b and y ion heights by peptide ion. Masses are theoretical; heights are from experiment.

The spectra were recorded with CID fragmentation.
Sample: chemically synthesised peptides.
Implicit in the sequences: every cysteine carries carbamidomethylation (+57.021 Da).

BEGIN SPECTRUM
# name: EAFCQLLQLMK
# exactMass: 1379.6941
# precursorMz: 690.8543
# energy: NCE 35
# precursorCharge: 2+
#m/z (Th)	intensity	Annotation
201.0870	2	b2
278.1533	24	y2
348.1554	6	b3
373.2357	2	y6(2+)
391.2374	50	y3
437.2650	2	y7(2+)
508.1860	6	b4
517.2803	27	y8(2+)
519.2960	95	y4
590.8145	100	y9(2+)
626.3331	10	y10(2+)
632.3800	67	y5
636.2446	7	b5
745.4641	43	y6
749.3287	16	b6
862.4128	32	b7
873.5226	41	y7
990.4713	23	b8
1033.5533	34	y8
1103.5554	23	b9
1180.6217	9	y9
1234.5958	45	b10
1251.6588	2	y10
END SPECTRUM

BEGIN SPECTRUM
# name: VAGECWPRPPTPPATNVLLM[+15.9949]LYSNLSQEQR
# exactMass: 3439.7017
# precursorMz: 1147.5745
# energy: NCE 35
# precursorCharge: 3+
#m/z (Th)	intensity	Annotation
324.1590	1	y5(2+)
357.1768	1	b4
432.2201	21	y3
481.2385	2	y8(2+)
517.2075	1	b5
560.2787	27	y4
562.7702	3	y9(2+)
575.7767	1	b10(2+)
619.3122	2	y10(2+)
626.3006	1	b11(2+)
647.3107	65	y5
674.8270	5	b12(2+)
692.8299	5	y11(2+)
703.2868	12	b6
723.3533	4	b13(2+)
749.3719	6	y12(2+)
758.8719	3	b14(2+)
760.3948	32	y6
800.3396	7	b7
805.9140	7	y13(2+)
809.3958	7	b15(2+)
855.4482	3	y14(2+)
866.4172	8	b16(2+)
874.4377	48	y7
912.4697	2	y15(2+)
915.9514	42	b17(2+)
956.4407	43	b8
961.4697	100	y8
972.4935	52	b18(2+)
998.5120	13	y17(2+)
1029.0355	61	b19(2+)
1047.0385	13	y18(2+)
1053.4934	24	b9
1095.5648	94	y19(2+)
1102.5532	68	b20(2+)
1124.5331	97	y9
1159.0952	13	b21(2+)
1194.6150	7	y21(2+)
1237.6172	40	y10
1240.6268	91	b22(2+)
1243.1414	17	y22(2+)
1251.5939	50	b11
1284.1429	12	b23(2+)
1321.1920	12	y23(2+)
1341.1643	9	b24(2+)
1348.6467	12	b12
1369.7184	77	y24(2+)
1384.6526	47	y11
1397.7064	82	b25(2+)
1441.2224	27	b26(2+)
1462.7581	19	y25(2+)
1497.7366	35	y12
1505.2517	59	b27(2+)
1516.7366	8	b14
1542.7733	14	y26(2+)
1569.7729	22	b28(2+)
1607.2947	2	y27(2+)
1610.8207	13	y13
1617.7842	4	b15
1633.8022	40	b29(2+)
1635.8053	8	y28(2+)
1709.8890	1	y14
1731.8271	6	b16
1823.9320	2	y15
1830.8955	2	b17
1924.9797	2	y16
1943.9796	4	b18
END SPECTRUM

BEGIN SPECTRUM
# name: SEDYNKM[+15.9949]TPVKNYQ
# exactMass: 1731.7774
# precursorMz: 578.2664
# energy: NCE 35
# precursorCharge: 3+
#m/z (Th)	intensity	Annotation
217.0819	19	b2
310.1397	5	y2
332.1089	9	b3
374.7030	34	y6(2+)
424.1827	2	y3
425.2269	8	y7(2+)
442.6764	4	b7(2+)
493.2002	34	b8(2+)
495.1722	7	b4
498.7446	2	y8(2+)
541.7266	3	b9(2+)
552.2776	71	y4
562.7921	5	y9(2+)
591.2608	4	b10(2+)
609.2151	4	b5
619.8135	7	y10(2+)
651.3461	9	y5
655.3083	3	b11(2+)
701.3452	15	y11(2+)
712.3297	12	b12(2+)
737.3101	11	b6
748.3988	70	y6
758.8586	78	y12(2+)
793.8614	100	b13(2+)
823.3799	2	y13(2+)
849.4465	4	y7
884.3455	4	b7
985.3931	16	b8
END SPECTRUM

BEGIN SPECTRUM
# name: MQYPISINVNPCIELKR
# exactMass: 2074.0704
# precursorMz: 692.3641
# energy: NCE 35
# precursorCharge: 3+
#m/z (Th)	intensity	Annotation
260.1064	14	b2
423.1697	14	b3
678.3768	2	y11(2+)
721.8928	5	y12(2+)
778.4349	2	y13(2+)
826.9612	100	y14(2+)
908.4929	95	y15(2+)
915.5081	1	y7
972.5222	5	y16(2+)
END SPECTRUM

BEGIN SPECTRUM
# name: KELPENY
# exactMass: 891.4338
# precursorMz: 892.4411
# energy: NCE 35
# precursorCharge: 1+
#m/z (Th)	intensity	Annotation
296.1241	8	y2
371.2289	7	b3
425.1667	1	y3
468.2816	1	b4
522.2195	100	y4
597.3243	13	b5
635.3035	37	y5
711.3672	16	b6
764.3461	2	y6
END SPECTRUM

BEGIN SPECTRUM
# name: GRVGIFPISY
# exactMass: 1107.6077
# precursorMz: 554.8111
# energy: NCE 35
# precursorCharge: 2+
#m/z (Th)	intensity	Annotation
182.0812	17	y1
214.1299	2	b2
269.1132	62	y2
364.2161	8	b7(2+)
382.1973	1	y3
420.7581	12	b8(2+)
464.2742	97	b9(2+)
479.2500	72	y4
483.3038	43	b5
626.3184	38	y5
630.3722	81	b6
727.4250	2	b7
840.5090	100	b8
895.4924	4	y8
927.5411	28	b9
END SPECTRUM

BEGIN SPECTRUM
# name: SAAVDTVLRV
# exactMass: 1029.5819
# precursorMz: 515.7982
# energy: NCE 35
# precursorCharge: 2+
#m/z (Th)	intensity	Annotation
159.0764	2	b2
230.1135	7	b3
274.1874	7	y2
329.1819	8	b4
387.2714	10	y3
401.2451	1	y7(2+)
436.7636	4	y8(2+)
444.2089	6	b5
457.2587	100	b9(2+)
472.2822	2	y9(2+)
486.3398	6	y4
545.2566	2	b6
587.3875	6	y5
644.3250	5	b7
702.4145	24	y6
757.4091	5	b8
801.4828	8	y7
872.5200	6	y8
913.5101	6	b9
END SPECTRUM

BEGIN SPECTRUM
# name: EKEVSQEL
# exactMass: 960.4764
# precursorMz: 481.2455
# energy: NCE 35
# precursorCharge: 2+
#m/z (Th)	intensity	Annotation
243.6316	100	b4(2+)
258.1448	14	b2
261.1445	82	y2
351.1768	6	b6(2+)
387.1874	6	b3
389.2031	39	y3
415.6982	16	b7(2+)
416.7242	8	y7(2+)
486.2558	43	b4
573.2878	12	b5
575.3035	18	y5
701.3464	18	b6
704.3461	43	y6
830.3890	37	b7
END SPECTRUM

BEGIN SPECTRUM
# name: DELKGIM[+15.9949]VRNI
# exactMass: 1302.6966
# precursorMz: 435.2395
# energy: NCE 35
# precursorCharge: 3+
#m/z (Th)	intensity	Annotation
245.0768	14	b2
246.1448	1	y2
324.6785	5	y5(2+)
358.1609	2	b3
402.2459	9	y3
409.7313	4	y7(2+)
473.7787	11	y8(2+)
501.3144	10	y4
529.7868	4	b9(2+)
530.3208	100	y9(2+)
586.8082	11	b10(2+)
594.8421	1	y10(2+)
648.3497	2	y5
656.3614	3	b6
END SPECTRUM

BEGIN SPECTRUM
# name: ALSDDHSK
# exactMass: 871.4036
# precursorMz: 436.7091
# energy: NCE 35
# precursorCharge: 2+
#m/z (Th)	intensity	Annotation
147.1128	1	y1
185.1284	19	b2
234.1448	2	y2
243.6190	3	y4(2+)
272.1605	3	b3
344.6485	2	y6(2+)
371.2037	4	y3
387.1874	2	b4
401.1905	12	y7(2+)
486.2307	4	y4
502.2144	2	b5
601.2576	9	y5
639.2733	4	b6
688.2897	100	y6
726.3053	3	b7
END SPECTRUM